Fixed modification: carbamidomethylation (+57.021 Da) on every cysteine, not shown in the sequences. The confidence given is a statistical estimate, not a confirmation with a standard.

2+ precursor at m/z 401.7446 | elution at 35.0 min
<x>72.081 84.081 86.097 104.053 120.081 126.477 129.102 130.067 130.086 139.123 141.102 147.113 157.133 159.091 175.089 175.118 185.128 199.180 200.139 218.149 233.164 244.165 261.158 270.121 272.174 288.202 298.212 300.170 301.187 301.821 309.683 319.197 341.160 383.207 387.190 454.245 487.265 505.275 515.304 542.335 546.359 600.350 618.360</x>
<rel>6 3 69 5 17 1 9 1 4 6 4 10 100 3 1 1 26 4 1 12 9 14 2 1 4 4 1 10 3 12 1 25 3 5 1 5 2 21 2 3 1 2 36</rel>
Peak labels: 157.133 a2; 86.097 L/I immonium; 618.360 y5; 185.128 b2; 319.197 y3; 505.275 y4; 218.149 y2; 300.170 internal LW; 147.113 y1; 129.102 y1-H2O; 130.086 y1-NH3; 272.174 internal LW-CO; 84.081 K-NH3 immonium; 301.187 y3-H2O; 159.091 W immonium; 600.350 y5-H2O; 487.265 y4-H2O; 200.139 y2-H2O; 298.212 b3; 309.683 y5(2+)
Sequences that fit:
  AILWTAK, 99%
Molecular formula: C39H63N9O9
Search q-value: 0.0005
From protein: ThuA-like domain-containing protein (SMACR_05054, A0A8S8ZVJ8)
Protein positions: 246-252

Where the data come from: The sample comes from Sordaria macrospora. Recorded for this sample: strain: R19027 (wild type); genotype: wild type; genome: PRJNA391581; material: mycelium; time: 7 days; medium: BMM liquid medium; method: trypsin digestion, pH 8. Enzymatic digestion was performed using trypsin.